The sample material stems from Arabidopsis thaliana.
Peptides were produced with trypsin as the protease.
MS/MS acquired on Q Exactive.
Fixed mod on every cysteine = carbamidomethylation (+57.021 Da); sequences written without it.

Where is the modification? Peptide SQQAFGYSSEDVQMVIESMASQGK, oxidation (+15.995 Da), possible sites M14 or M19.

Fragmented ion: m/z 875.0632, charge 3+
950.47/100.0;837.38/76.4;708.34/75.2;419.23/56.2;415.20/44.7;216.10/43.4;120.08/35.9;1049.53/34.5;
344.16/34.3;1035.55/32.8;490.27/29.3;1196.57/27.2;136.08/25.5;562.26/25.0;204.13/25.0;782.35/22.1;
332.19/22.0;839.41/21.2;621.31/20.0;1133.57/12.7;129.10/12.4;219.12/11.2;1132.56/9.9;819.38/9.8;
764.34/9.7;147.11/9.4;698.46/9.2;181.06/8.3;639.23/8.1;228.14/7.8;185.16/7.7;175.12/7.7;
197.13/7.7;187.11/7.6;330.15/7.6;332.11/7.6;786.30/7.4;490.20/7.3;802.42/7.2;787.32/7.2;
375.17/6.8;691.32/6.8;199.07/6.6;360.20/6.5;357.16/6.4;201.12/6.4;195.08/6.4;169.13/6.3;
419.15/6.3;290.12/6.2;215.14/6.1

Checked against y(7) at 708.34, y(8) at 837.38 and y(9) at 950.47: M14 fits, no fit for M19. Site assignment: M14 (SQQAFGYSSEDVQM(ox)VIESMASQGK).

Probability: 0.99
Annotated peaks: 120.08 (imm F), 129.10 (y(1)-H2O), 136.08 (imm Y), 147.11 (y(1)), 187.11 (y(2)-NH3), 199.07 (b(2)-NH3), 204.13 (y(2)), 216.10 (b(2)), 228.14 (int VQ), 290.12 (int SMA), 332.11 (int SED), 332.19 (y(3)), 344.16 (b(3)), 360.20 (int M(ox)VI), 375.17 (int VQM(ox)), 415.20 (b(4)), 419.23 (y(4)), 490.20 (int DVQM(ox)), 490.27 (y(5)), 562.26 (b(5)), 621.31 (y(6)), 708.34 (y(7)), 764.34 (b(7)-H2O), 782.35 (b(7)), 819.38 (y(8)-H2O), 837.38 (y(8)), 950.47 (y(9)), 1049.53 (y(10)), 1196.57 (y(11))